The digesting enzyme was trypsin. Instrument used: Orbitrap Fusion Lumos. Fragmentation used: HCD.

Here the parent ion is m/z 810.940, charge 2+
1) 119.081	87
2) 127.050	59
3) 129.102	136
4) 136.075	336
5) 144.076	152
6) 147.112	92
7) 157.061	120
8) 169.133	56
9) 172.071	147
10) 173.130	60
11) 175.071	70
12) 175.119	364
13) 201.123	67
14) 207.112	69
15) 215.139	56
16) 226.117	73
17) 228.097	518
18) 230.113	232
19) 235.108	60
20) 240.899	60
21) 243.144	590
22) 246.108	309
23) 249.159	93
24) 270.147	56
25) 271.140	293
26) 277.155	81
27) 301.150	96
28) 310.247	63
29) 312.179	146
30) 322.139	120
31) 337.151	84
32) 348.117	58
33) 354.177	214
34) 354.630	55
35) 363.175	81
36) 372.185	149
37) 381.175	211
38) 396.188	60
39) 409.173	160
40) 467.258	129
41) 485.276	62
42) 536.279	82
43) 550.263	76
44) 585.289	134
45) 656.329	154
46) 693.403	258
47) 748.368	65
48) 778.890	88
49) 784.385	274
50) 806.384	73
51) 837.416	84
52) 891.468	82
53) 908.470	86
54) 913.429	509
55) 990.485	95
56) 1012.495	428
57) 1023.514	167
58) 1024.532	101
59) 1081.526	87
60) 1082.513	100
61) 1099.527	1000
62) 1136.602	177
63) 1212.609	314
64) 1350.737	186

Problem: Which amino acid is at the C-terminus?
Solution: Lysine, symbol K.

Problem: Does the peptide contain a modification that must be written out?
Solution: The answer is yes: carbamidomethylation on the N-terminus.

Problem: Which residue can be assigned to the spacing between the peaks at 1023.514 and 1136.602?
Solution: Delta = 113.088; match: leucine or isoleucine (L/I) (residue mass 113.084).

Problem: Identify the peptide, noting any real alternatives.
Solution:
1. (cam)-NVTILDQSPHQLAK [0.85]

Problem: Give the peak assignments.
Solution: {"147.112": "y1 +K", "693.403": "y6", "1023.514": "y9 +DQS", "1136.602": "y10 +L", "1350.737": "y12 +TI", "172.071": "b1 +(cam)-N", "271.140": "b2 +V", "372.185": "b3 +T", "485.276": "b4 +I", "129.102": "y1-H2O", "201.123": "y2-NH3", "891.468": "y8-NH3", "354.177": "b3-H2O", "467.258": "b4-H2O", "144.076": "a1", "243.144": "a2", "363.175": "internal PHQ"}

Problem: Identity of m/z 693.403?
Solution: The identity of the m/z 693.403 peak is y6: the last 6 residues (PHQLAK), charge 1+.

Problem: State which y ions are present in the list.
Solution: y1, y6, y9, y10 and y12.

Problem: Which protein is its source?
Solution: 2-methyl-6-phytyl-1,4-hydroquinone methyltransferase, chloroplastic (VTE3, Q9LY74), residues 136 to 149 (shared; other genes: 1).